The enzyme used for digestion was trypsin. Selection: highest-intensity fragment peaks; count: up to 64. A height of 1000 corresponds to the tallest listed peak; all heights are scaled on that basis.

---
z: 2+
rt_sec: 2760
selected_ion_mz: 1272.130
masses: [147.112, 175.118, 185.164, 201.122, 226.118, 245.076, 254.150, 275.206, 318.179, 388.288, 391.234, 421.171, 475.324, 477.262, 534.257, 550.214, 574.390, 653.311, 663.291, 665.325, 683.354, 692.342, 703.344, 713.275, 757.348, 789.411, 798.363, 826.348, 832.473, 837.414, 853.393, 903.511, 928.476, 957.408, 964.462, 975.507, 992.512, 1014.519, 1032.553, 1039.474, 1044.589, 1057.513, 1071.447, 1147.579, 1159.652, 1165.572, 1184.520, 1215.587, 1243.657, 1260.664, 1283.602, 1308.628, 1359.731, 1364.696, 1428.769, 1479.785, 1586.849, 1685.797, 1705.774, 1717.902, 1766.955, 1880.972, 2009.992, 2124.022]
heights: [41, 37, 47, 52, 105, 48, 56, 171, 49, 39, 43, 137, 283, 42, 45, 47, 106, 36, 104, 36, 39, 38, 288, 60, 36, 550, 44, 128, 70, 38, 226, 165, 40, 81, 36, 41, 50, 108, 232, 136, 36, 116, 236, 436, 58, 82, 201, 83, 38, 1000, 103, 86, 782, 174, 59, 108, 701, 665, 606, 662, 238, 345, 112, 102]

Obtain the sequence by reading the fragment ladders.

With a charge of 2+, the precursor at m/z 1272.130 amounts to 2542.245 Da as a neutral molecule.

y series, read from the C-terminus, beginning at water plus a proton (19.018):
y1 147.112: +128.094 = K
y2 275.206: +128.094 = K
y3 388.288: +113.082 = L/I
y4 475.324: +87.036 = S
y5 574.390: +99.066 = V
y7 832.473: +258.083 = tentatively E + E
y8 903.511: +71.038 = A
y9 1032.553: +129.042 = E
y10 1147.579: +115.026 = D
y11 1260.664: +113.085 = L/I
y12 1359.731: +99.067 = V
y14 1586.849: +227.118 = a gap that fits L/I + N, or Q + V (order open)
y15 1717.902: +131.053 = M
y16 1880.972: +163.070 = Y
From the final y ion to the whole peptide (MH+): 662.28 = an unresolved gap

b series, reading in from the N-terminus, initial value a proton (1.007):
b? 534.257: +533.250 = an unresolved gap
b? 663.291: +129.034 = E
b? 826.348: +163.057 = Y
b? 957.408: +131.060 = M
b? 1071.447: +114.039 = N
b? 1184.520: +113.073 = L/I
b? 1283.602: +99.082 = V

Reading, N- to C-terminus: <gap 533.250>EYMNLVLDEA<gap 258.083>VSLKK (unresolved stretches are given as masses). L stands for leucine or isoleucine, which have the same mass.

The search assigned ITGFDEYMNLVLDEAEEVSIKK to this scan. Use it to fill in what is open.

The gap of 533.250 is ITGFD, calculated 533.249.
The gap of 258.083 is EE, calculated 258.085.
The peptide's calculated mass is 2542.251 Da.

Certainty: secure, 99%
What each peak is: 147.112 (y1), 201.122 (internal SI), 245.076 (internal DE), 254.150 (b3-18), 275.206 (y2), 388.288 (y3), 421.171 (internal TGFD), 475.324 (y4), 534.257 (b5), 574.390 (y5), 663.291 (b6), 798.363 (a7), 826.348 (b7), 832.473 (y7), 903.511 (y8), 957.408 (b8), 1032.553 (y9), 1071.447 (b9), 1147.579 (y10), 1184.520 (b10), 1215.587 (y21^2+), 1243.657 (y11-17), 1260.664 (y11), 1283.602 (b11), 1359.731 (y12), 1586.849 (y14), 1717.902 (y15), 1880.972 (y16), 2009.992 (y17)